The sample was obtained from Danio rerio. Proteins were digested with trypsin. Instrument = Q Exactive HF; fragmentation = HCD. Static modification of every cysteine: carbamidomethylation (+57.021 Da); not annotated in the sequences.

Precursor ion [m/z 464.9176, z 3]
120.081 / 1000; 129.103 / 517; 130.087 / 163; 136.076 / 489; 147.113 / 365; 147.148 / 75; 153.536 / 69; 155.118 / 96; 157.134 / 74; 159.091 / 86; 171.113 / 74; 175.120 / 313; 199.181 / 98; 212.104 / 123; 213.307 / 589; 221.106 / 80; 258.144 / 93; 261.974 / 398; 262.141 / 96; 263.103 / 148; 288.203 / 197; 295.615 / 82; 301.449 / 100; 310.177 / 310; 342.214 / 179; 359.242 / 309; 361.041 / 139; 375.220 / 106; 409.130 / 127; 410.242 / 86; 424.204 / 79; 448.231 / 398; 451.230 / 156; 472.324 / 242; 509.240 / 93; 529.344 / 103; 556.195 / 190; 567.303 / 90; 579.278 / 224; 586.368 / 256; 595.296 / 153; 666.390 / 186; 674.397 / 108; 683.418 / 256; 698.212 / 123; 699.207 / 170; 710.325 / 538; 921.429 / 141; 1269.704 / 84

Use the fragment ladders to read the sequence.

The precursor ion at m/z 464.9176 carries charge 3+, so its neutral mass is 1391.731 Da.

Series: y; read from: C-terminus; start: water plus a proton (19.018):
y1 175.120: +156.102 = R
y2 288.203: +113.083 = L/I
y3 359.242: +71.039 = A
y4 472.324: +113.082 = L/I
y5 586.368: +114.044 = N
y6 683.418: +97.050 = P
Final y -> MH+: 709.32 = a stretch that the mass alone does not identify

b ions, from the N-terminus, starting at a proton (1.007):
b(n) 448.231: +447.224 = a stretch that the mass alone does not identify
b(n) 595.296: +147.065 = F
b(n) 710.325: +115.029 = D
b(n) 921.429: +211.104 = a gap (could be N + P, in either order)

These singly charged ions give only part of the sequence: (447.224 Da)FDPNLALR. Mass does not tell L from I, so L stands for either.

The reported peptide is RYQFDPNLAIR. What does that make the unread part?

447.224: RYQ, 447.223 by calculation
Its calculated mass is 1391.731 Da, and the precursor gives 1391.731.

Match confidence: very strong, 99%
Fragment annotation:
m/z 120.081: imm(F)
m/z 710.325: b5
m/z 136.076: imm(Y)
m/z 448.231: b3
m/z 175.120: y1
m/z 359.242: y3
m/z 683.418: y6
m/z 586.368: y5
m/z 472.324: y4
m/z 288.203: y2
m/z 666.390: y6-NH3
m/z 342.214: y6 2+
m/z 595.296: b4
m/z 263.103: int(FD)
m/z 921.429: b7
m/z 212.104: int(PN)
m/z 509.240: b8-NH3 2+
m/z 567.303: a4